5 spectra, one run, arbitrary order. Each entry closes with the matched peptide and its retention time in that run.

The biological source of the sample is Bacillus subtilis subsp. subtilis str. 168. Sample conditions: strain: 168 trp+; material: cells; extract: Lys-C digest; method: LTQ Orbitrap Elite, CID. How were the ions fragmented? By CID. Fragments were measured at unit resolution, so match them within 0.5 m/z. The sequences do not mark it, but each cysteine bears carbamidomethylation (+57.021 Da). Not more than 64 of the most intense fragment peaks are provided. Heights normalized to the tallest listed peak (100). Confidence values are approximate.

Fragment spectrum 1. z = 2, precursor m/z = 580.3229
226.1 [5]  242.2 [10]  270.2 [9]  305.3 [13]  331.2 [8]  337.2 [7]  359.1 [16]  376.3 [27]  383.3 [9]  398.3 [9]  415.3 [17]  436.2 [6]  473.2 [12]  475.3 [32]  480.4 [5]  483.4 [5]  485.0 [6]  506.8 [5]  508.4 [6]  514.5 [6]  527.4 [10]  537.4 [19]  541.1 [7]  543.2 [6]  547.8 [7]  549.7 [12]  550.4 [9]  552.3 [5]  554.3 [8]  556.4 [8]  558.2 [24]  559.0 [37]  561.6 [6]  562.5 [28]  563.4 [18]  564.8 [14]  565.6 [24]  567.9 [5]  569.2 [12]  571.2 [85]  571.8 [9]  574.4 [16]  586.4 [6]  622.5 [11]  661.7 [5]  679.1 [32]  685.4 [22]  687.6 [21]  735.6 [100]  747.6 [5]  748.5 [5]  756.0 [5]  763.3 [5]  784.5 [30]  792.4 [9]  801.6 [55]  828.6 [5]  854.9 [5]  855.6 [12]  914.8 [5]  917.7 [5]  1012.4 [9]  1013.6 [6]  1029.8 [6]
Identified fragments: 305.3 (y3) | 376.3 (y4) | 475.3 (y5) | 574.4 (y6) | 687.6 (y7) | 801.6 (y8) | 914.8 (y9) | 1029.8 (y10) | 359.1 (b3) | 473.2 (b4) | 586.4 (b5) | 685.4 (b6) | 784.5 (b7) | 855.6 (b8) | 556.4 (y6-H2O) | 569.2 (b5-NH3) | 331.2 (a3) | 571.2 (parent-H2O²⁺)
Possible identities:
1. [Carbamyl]-SDINLVVAGTK (85%)
Elution time: 89.3 minutes

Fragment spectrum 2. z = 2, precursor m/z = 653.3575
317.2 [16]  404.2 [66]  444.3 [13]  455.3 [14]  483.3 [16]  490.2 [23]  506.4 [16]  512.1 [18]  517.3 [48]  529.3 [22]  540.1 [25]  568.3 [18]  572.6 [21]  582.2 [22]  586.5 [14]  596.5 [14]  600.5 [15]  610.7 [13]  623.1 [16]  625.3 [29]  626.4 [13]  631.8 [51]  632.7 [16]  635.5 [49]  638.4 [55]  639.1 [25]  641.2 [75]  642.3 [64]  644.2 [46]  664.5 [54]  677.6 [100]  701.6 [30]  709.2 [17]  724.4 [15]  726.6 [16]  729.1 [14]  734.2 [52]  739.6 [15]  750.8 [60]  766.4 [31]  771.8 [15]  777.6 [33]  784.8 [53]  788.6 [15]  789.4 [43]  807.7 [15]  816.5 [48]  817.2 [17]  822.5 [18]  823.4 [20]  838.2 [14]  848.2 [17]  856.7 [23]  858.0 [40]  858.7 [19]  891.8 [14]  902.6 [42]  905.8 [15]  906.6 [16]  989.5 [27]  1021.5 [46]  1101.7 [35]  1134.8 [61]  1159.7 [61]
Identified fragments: 317.2 (y3) | 404.2 (y4) | 517.3 (y5) | 664.5 (y6) | 777.6 (y7) | 906.6 (y8) | 1021.5 (y9) | 1134.8 (y10) | 529.3 (b4) | 789.4 (b6) | 902.6 (b7) | 989.5 (b8) | 1159.7 (b10) | 625.3 (b5-NH3) | 644.2 (parent-H2O²⁺) | 626.4 (b5-NH3+i)
Possible identities:
1. [Carbamyl]-QIDELFLSAVK (90%)
Elution time: 146.3 minutes

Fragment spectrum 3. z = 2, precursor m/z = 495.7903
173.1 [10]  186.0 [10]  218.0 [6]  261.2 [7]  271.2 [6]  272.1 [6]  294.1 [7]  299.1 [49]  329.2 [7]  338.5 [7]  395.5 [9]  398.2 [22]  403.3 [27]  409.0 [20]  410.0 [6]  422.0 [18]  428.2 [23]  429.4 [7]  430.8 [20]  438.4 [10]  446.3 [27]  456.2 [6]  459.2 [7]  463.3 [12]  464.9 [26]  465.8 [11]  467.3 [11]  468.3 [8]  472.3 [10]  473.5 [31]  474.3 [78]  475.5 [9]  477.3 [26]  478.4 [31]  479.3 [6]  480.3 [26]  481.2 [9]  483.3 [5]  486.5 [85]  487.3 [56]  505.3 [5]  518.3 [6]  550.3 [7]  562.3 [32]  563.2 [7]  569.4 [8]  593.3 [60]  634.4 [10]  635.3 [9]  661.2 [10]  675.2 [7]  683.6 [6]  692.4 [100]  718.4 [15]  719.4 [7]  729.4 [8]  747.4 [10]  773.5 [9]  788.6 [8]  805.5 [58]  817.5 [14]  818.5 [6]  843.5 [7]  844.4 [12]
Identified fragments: 294.1 (y2) | 593.3 (y4) | 692.4 (y5) | 805.5 (y6) | 403.3 (y6²⁺) | 186.0 (b2) | 299.1 (b3) | 398.2 (b4) | 569.4 (b5) | 844.4 (b7) | 271.2 (a3) | 486.5 (parent-H2O²⁺)
Possible identities:
1. NALVK[Carbamyl]QFK (90%)
Elution time: 46.9 minutes

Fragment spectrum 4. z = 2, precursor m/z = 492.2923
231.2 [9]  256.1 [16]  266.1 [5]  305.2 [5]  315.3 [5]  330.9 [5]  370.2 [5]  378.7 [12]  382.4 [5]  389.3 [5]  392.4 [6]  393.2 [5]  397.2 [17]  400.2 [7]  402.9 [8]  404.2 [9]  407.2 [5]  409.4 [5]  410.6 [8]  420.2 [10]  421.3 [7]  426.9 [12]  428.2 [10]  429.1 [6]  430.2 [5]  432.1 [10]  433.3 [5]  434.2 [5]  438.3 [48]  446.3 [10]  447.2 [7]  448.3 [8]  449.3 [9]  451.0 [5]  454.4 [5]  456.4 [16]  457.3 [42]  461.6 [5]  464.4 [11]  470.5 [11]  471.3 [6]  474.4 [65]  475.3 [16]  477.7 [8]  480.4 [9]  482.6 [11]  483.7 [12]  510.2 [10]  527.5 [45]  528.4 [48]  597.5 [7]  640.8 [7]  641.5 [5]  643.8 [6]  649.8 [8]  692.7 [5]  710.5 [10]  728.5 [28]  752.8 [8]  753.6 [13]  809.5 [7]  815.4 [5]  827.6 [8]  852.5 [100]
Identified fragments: 231.2 (y2) | 457.3 (y4) | 528.4 (y5) | 641.5 (y6) | 728.5 (y7) | 827.6 (y8) | 256.1 (b2) | 456.4 (b4) | 527.5 (b5) | 753.6 (b7) | 852.5 (b8) | 710.5 (y7-H2O) | 809.5 (y8-H2O) | 438.3 (b4-H2O) | 315.3 (a3) | 483.7 (parent-H2O²⁺)
Possible identities:
1. [Carbamyl]-IVSLAPEVI (90%)
Elution time: 156.7 minutes

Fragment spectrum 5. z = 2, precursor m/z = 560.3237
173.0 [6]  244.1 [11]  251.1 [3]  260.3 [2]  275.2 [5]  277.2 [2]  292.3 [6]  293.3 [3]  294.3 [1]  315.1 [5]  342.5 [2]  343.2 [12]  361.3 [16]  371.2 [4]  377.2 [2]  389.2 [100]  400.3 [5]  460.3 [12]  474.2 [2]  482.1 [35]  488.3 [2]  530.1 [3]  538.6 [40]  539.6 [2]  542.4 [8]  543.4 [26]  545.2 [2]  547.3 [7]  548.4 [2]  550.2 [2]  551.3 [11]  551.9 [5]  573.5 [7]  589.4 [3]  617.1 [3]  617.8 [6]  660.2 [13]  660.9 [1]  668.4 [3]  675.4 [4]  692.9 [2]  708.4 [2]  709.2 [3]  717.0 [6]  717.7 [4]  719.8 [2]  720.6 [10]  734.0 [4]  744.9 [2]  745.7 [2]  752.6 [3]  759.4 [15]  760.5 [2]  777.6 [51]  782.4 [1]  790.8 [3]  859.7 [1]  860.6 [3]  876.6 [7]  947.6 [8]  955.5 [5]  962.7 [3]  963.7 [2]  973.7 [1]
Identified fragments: 361.3 (y3) | 460.3 (y4) | 573.5 (y5) | 720.6 (y6) | 777.6 (y7) | 389.2 (y7²⁺) | 876.6 (y8) | 947.6 (y9) | 173.0 (b1) | 244.1 (b2) | 343.2 (b3) | 400.3 (b4) | 547.3 (b5) | 660.2 (b6) | 759.4 (b7) | 955.5 (b9-H2O) | 551.3 (parent-H2O²⁺) | 548.4 (b5+i)
Possible identities:
1. [Carbamyl]-EAVGFLVTIK (90%)
Elution time: 130.0 minutes